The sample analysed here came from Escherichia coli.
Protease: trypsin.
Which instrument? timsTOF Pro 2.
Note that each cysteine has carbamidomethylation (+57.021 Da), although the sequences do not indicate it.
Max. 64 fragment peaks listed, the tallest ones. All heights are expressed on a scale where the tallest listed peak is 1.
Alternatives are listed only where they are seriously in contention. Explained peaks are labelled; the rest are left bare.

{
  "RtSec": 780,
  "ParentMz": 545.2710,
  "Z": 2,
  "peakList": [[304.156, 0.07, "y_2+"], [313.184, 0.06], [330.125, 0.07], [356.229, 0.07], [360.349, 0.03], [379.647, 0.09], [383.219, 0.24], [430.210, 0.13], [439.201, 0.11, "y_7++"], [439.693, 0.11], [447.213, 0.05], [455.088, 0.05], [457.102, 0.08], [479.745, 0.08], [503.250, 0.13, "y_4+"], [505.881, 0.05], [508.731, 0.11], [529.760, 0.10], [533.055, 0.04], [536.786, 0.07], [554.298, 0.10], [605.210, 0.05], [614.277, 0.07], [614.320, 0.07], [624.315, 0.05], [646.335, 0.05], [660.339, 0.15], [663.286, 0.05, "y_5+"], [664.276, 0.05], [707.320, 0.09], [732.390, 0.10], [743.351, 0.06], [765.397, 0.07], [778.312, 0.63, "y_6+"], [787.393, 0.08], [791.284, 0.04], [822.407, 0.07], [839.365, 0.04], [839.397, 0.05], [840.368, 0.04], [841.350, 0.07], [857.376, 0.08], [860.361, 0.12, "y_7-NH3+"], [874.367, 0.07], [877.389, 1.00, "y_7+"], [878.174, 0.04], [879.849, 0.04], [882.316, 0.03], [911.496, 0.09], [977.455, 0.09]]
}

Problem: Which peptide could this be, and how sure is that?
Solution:
  LVVDCAQER [0.99]

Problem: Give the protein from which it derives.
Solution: ATP-dependent RNA helicase HrpB (hrpB, P37024), residues 286 to 294.